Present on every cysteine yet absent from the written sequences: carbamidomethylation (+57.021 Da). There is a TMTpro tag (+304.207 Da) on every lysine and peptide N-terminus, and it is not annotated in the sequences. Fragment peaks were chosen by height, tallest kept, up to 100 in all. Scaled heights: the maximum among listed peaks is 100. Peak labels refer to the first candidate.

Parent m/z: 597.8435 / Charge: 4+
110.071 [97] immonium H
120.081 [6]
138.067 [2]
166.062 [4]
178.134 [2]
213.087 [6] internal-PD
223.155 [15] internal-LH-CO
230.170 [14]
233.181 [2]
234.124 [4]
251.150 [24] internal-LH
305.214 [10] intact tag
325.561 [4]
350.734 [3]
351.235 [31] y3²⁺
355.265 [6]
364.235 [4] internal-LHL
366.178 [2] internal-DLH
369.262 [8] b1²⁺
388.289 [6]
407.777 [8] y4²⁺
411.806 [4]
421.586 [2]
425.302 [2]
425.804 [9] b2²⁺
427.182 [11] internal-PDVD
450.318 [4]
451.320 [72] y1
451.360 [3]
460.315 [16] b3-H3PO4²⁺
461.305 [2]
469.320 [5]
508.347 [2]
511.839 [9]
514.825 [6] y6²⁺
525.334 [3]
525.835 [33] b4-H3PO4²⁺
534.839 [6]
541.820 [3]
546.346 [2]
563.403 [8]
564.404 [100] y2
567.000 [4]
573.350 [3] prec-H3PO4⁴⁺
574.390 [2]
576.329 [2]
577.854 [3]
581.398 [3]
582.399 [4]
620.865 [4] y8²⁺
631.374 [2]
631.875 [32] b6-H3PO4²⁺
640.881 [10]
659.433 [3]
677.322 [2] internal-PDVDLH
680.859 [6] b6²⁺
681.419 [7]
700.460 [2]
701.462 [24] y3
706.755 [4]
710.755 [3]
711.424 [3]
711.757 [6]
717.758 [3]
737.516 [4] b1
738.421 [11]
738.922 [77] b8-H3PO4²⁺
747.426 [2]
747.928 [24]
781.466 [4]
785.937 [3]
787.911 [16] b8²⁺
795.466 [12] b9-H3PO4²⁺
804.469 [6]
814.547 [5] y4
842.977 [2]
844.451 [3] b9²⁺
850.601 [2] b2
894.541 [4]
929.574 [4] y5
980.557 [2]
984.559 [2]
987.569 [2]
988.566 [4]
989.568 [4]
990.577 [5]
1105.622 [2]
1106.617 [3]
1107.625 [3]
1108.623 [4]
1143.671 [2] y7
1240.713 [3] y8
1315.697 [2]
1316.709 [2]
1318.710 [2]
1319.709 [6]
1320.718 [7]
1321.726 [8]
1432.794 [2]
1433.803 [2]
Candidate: KIS(ph)MPDVDLHLK
Confidence: high, 99%
Mods: phosphorylation on S3
Calculated monoisotopic mass: 2387.3469 Da
Precursor error: -0.9 ppm
Intensity explained: 69%
Cleavages seen: 10 of 11
Measured neutral mass: 2387.345 Da
Peptide ends: one end was not made by the enzyme
Residues the ladder does not order: S3-M4

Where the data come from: Biological source: Homo sapiens. Conditions of this sample: strain: HEC-50B; material: cells; time: 12 days culture; extract: phosphopeptides (Fe-NTA enrichment); mixed conditions: wild type and MAPK14 knockout, 2D monolayer and 3D spheroid; fraction: 2. Digestion enzyme: trypsin. Measured on Orbitrap Exploris 480 (HCD).